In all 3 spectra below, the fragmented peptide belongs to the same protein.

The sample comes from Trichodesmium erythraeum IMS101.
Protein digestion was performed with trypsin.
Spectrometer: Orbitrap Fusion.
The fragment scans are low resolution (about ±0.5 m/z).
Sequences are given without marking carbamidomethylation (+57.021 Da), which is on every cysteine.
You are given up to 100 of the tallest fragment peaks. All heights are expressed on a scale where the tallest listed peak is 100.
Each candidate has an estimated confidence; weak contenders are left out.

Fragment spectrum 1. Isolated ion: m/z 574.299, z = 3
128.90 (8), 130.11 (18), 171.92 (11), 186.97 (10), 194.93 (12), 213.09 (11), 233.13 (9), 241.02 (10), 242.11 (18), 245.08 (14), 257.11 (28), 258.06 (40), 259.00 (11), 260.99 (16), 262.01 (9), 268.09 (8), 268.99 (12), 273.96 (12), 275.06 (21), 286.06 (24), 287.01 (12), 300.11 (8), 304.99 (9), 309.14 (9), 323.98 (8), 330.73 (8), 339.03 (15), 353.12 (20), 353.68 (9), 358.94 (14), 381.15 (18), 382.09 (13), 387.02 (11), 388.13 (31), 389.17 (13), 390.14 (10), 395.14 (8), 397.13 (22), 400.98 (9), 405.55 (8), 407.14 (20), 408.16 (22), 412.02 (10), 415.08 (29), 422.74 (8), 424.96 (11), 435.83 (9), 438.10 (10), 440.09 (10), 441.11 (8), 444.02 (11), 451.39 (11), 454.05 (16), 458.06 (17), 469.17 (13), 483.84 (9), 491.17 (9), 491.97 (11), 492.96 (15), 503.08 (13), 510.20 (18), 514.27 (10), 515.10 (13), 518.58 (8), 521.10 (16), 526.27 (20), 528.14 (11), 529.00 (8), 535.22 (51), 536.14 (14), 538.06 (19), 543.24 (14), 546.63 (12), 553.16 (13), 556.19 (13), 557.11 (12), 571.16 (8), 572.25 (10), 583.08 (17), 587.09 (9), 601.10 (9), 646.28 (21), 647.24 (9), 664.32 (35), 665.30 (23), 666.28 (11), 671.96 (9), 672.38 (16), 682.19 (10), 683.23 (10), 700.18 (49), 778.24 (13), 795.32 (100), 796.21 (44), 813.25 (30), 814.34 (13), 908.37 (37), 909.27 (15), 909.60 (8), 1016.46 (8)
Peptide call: IGDEGVEILMEFLQK
ID confidence: very high, 99%
Identified fragments: a3 at 258.06, y2 at 275.06, b3 at 286.06, y3 at 388.13, b8²⁺ at 407.14, b4 at 415.08, b5-H2O at 454.05, y4 at 535.22, y4 isotope at 536.14, b6-H2O at 553.16, b6 at 571.16, y5-H2O at 646.28, y5 at 664.32, b7 at 700.18, y6-NH3 at 778.24, y6 at 795.32, y6 isotope at 796.21, b8 at 813.25, b8 isotope at 814.34, y7 at 908.37, y7 isotope at 909.27

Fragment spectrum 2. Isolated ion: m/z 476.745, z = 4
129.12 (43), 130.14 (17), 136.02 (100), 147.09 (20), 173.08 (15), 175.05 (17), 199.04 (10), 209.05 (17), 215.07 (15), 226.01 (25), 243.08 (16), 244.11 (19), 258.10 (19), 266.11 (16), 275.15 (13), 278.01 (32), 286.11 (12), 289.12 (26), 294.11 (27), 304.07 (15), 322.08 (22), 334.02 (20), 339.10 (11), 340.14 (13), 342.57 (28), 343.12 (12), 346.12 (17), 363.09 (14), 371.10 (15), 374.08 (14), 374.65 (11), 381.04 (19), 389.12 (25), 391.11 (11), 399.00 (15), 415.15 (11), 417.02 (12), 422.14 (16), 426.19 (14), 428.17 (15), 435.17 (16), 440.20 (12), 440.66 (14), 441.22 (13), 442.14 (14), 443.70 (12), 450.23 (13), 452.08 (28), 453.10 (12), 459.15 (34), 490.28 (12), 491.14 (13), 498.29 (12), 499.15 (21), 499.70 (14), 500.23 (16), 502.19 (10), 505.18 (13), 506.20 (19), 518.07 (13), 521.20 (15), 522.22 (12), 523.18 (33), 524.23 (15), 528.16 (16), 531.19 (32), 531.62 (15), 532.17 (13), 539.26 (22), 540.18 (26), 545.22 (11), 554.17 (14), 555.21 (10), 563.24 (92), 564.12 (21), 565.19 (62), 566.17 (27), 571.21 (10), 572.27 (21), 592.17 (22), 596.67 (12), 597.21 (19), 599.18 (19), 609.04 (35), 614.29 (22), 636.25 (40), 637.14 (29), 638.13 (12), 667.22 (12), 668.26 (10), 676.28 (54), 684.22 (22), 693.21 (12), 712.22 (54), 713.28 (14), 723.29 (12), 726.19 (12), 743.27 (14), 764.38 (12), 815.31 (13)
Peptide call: LAHQDFLEADKLTM[Oxidation]QK
ID confidence: very high, 99%
Identified fragments: y1-H2O at 129.12, y1 at 147.09, y2 at 275.15, b3 at 322.08, y3 at 422.14, b4 at 450.23, y4 at 523.18, y4 isotope at 524.23, y9²⁺ at 540.18, b5 at 565.19, b5 isotope at 566.17, y5 at 636.25, b6 at 712.22, b6 isotope at 713.28, y6 at 764.38, b14²⁺ at 815.31

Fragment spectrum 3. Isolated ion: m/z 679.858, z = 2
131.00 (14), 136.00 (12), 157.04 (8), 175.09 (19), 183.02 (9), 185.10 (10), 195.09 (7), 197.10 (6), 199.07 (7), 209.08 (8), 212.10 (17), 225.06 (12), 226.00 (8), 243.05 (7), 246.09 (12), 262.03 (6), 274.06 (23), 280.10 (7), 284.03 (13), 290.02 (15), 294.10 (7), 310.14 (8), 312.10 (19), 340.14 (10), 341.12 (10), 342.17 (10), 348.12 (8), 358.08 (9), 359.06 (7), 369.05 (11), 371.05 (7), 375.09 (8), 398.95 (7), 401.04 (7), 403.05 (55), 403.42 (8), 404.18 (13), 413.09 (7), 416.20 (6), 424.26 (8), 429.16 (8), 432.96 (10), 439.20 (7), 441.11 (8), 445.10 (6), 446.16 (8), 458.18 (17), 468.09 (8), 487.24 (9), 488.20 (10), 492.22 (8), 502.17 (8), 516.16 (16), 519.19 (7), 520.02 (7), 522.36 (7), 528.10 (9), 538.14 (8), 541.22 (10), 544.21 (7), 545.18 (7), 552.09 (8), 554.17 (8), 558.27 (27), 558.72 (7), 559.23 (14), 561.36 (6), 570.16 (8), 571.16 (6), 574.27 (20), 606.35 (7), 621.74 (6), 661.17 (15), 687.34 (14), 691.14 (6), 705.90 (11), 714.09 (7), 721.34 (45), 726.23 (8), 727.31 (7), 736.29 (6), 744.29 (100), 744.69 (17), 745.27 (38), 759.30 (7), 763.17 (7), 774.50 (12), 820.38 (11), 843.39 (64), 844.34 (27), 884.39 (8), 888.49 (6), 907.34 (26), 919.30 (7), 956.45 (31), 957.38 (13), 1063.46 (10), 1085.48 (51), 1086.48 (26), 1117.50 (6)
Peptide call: LCELVGEAAIQR
ID confidence: very high, 99%
Identified fragments: y1-H2O at 157.04, y1 at 175.09, a2 at 246.09, b2 at 274.06, a3 at 375.09, b3 at 403.05, y3 at 416.20, y4 at 487.24, a4 at 488.20, b4 at 516.16, y5-NH3 at 541.22, y5 at 558.27, y6 at 687.34, y7 at 744.29, y8 at 843.39, y8 isotope at 844.34, y9 at 956.45, y9 isotope at 957.38, y10 at 1085.48, y10 isotope at 1086.48

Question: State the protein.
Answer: GUN4-like (Tery_3036, Q10ZY7).

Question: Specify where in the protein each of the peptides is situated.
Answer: IGDEGVEILMEFLQK (41-55), LAHQDFLEADKLTMQK (110-125), LCELVGEAAIQR (126-137).

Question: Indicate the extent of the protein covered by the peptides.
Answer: 43 of 240 residues (18%).